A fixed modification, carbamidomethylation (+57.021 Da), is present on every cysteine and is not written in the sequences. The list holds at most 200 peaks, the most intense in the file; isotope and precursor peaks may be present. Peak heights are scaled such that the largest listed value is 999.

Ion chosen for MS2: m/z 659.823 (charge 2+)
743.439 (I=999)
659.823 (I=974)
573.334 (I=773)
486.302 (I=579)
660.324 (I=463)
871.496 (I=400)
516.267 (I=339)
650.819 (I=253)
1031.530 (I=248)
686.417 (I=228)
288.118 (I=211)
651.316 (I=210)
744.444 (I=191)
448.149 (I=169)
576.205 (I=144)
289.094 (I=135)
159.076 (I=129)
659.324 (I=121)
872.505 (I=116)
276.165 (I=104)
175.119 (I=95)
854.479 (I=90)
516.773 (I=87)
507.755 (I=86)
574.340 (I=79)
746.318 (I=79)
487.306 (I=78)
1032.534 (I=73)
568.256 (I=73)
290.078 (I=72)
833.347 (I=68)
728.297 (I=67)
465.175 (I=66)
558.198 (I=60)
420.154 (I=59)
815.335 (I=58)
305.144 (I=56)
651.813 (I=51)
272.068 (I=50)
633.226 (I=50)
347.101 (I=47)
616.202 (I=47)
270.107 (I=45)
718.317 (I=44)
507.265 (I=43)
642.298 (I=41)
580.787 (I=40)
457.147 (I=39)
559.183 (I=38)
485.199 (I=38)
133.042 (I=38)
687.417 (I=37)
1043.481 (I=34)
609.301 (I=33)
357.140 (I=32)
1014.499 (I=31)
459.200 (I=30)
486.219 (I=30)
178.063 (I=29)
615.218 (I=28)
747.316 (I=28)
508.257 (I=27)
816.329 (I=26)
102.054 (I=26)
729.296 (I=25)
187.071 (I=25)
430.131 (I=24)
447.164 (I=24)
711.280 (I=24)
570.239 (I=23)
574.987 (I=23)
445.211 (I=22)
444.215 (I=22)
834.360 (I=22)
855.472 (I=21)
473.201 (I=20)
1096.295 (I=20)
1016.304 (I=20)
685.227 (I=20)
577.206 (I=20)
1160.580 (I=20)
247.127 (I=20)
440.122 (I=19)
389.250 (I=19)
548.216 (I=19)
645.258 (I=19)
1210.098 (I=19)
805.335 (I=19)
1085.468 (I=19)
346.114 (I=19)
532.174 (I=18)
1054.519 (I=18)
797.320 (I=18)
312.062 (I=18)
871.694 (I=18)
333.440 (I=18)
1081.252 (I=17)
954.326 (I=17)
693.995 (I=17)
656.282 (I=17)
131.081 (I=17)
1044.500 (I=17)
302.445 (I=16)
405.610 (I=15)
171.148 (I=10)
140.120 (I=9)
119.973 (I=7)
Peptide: TGECQGLSPITR [firm, 99%]
Molecular formula: C53H91N17O20S; Calculated mass: 1317.6347 Da; Cleavages seen: 11 of 11; Precursor neutral mass: 1317.631 Da; Order not shown by the fragments: none
Marked peaks:
175.12,y1
276.17,y2
389.25,y3
486.30,y4
573.33,y5
686.42,y6
743.44,y7
871.50,y8
1031.53,y9
516.27,y9^2
580.79,y10^2
609.30,y11^2
159.08,b2
288.12,b3
448.15,b4
576.21,b5
633.23,b6
746.32,b7
833.35,b8
1043.48,b10
1014.50,y9-NH3
507.27,y9-H2O^2
507.76,y9-NH3^2
270.11,b3-H2O
558.20,b5-H2O
559.18,b5-NH3
615.22,b6-H2O
616.20,b6-NH3
728.30,b7-H2O
815.34,b8-H2O
131.08,a2
420.15,a4
718.32,a7
650.82,precursor-H2O^2
659.82,precursor^2
187.07,internal-GE
272.07,internal-EC-H2O
289.09,internal-CQ
290.08,internal-EC
346.11,internal-CQG
347.10,internal-GEC
459.20,internal-CQGL
102.05,imm E
133.04,imm C(cam)
487.31,y4 M+1
508.26,y9-NH3^2 M+1
516.77,y9^2 M+1
574.34,y5 M+1
577.21,b5 M+1
651.32,precursor-H2O^2 M+1
651.81,precursor-H2O^2 M+2
660.32,precursor^2 M+1
687.42,y6 M+1
729.30,b7-H2O M+1
744.44,y7 M+1
747.32,b7 M+1
872.51,y8 M+1
1032.53,y9 M+1

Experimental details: Recorded for this sample: run type: standard. Which fragmentation method? HCD. Source: synthetic peptides.